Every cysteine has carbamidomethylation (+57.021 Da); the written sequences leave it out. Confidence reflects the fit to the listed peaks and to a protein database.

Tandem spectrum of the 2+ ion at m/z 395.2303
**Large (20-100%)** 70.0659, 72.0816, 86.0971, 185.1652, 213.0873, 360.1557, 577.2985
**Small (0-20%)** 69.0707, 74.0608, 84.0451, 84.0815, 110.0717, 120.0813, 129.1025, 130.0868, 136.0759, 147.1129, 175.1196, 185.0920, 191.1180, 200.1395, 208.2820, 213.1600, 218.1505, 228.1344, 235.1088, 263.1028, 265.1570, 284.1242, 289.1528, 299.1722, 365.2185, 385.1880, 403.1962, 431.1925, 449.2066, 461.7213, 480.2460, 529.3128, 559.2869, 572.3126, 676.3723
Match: IVPDFAK [almost certain]
Elemental formula: C38H60N8O10; Precursor error: +3.6 ppm; Intensity explained: 91%; Bond coverage: 6 of 6; Neutral mass: 788.446 Da; Residues the ladder does not order: none
Explained peaks:
imm P 70.07
imm V 72.08
imm K-NH3 84.08
imm L/I 86.10
imm F 120.08
y1-H2O 129.10
y1-NH3 130.09
y1 147.11
internal PD-CO 185.09
a2 185.17
y2-H2O 200.14
internal PD 213.09
b2 213.16
y2 218.15
internal DF-CO 235.11
internal DF 263.10
y5 2+ 289.15
internal PDF 360.16
y3 365.22
internal PDFA 431.19
y4 480.25
y5-H2O 559.29
b5 572.31
y5 577.30
y6 676.37

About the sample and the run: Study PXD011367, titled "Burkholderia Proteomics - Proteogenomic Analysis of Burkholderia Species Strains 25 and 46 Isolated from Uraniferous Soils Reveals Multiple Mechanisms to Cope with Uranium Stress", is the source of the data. The sample analysed here came from Burkholderia sp. H5.7(2011). Experimental condition: strain: SRS-46; genome: SAMN08567954; material: cells; treatment: uranyl nitrate; dose: 1000 µM uranium; time: 1 day; medium: 4 M medium with 0.04% yeast extract. Protease for the digest: trypsin. Measurements were performed with Q Exactive as the instrument.